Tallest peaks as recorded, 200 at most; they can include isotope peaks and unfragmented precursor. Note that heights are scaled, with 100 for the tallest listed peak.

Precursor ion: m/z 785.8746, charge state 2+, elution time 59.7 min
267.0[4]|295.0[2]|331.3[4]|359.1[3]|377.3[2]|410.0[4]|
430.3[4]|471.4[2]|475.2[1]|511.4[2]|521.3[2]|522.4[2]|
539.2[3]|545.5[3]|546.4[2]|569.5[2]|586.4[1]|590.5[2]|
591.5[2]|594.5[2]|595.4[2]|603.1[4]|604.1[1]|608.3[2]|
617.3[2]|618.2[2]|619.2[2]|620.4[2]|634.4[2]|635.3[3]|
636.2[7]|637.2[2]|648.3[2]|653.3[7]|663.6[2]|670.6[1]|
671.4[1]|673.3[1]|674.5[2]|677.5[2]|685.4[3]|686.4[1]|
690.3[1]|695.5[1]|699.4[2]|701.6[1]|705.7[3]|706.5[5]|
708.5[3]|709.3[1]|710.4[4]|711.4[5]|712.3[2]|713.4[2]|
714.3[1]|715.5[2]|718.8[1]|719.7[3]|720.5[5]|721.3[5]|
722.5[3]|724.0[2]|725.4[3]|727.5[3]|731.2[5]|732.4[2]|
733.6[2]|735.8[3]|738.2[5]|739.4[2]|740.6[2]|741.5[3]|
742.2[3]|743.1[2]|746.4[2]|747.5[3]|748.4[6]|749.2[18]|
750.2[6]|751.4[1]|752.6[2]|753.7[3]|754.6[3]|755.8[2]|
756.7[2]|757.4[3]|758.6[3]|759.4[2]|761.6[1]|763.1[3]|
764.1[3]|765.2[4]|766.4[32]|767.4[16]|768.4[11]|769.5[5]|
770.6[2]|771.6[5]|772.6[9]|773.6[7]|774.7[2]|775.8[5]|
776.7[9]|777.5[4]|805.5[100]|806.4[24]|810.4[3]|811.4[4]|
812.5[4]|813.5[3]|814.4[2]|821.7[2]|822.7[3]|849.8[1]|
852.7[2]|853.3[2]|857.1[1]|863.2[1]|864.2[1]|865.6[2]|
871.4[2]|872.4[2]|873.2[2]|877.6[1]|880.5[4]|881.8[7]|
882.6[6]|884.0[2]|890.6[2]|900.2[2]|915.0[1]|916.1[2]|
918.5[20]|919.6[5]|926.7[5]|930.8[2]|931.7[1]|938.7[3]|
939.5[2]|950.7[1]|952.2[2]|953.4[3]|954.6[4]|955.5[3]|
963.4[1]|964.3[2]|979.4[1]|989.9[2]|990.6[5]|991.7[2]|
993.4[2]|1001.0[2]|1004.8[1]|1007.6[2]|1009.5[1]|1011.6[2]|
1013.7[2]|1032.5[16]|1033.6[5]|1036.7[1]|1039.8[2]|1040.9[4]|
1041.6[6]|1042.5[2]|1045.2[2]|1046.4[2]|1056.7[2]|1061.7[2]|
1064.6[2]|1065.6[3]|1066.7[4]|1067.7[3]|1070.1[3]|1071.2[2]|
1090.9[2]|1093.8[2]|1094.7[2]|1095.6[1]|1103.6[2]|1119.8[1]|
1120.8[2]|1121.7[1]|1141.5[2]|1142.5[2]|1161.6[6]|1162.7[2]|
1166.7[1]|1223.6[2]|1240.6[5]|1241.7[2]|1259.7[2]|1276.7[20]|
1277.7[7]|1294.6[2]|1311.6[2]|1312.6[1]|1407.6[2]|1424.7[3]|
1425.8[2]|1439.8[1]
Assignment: MYDENLPYDVALK (high, 99%)
PTMs: none; Calculated mass: 1569.7385 Da; Error: -2.4 ppm; Explained intensity: 45%; Cleavages seen: 10 of 12; Protein: Homoserine dehydrogenase (hom1, Q18B25); Location: 158-170; Measured neutral mass: 1569.735 Da; Residues whose order the peaks leave open: M1-Y2, P7-Y8
What each peak is: 331.3 y3, 430.3 y4, 539.2 b4, 545.5 y5, 635.3 b5-H2O, 636.2 b5-NH3, 637.2 b5-NH3 iso1, 653.3 b5, 748.4 b6-H2O, 749.2 b6-NH3, 750.2 b6-NH3 iso1, 766.4 b6, 767.4 b6 iso1, 776.7 p-H2O 2+, 805.5 y7, 806.4 y7 iso1, 918.5 y8, 919.6 y8 iso1, 1032.5 y9, 1033.6 y9 iso1, 1141.5 b9, 1142.5 b9 iso1, 1161.6 y10, 1162.7 y10 iso1, 1240.6 b10, 1241.7 b10 iso1, 1276.7 y11, 1277.7 y11 iso1, 1311.6 b11, 1312.6 b11 iso1, 1424.7 b12, 1425.8 b12 iso1

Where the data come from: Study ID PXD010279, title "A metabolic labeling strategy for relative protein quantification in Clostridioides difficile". Sample: Clostridioides difficile 630. The sample: strain: 630Δerm; material: cells; extract: cytosolic protein fraction; medium: brain heart infusion (BHI) complex medium; time: late exponential phase; internal standard: 15N-labelled cells grown on 15N-CDCM. Digested with trypsin. Instrument = LTQ Orbitrap Velos; fragmentation = CID. MS2 resolution: low (0.5 m/z tolerance).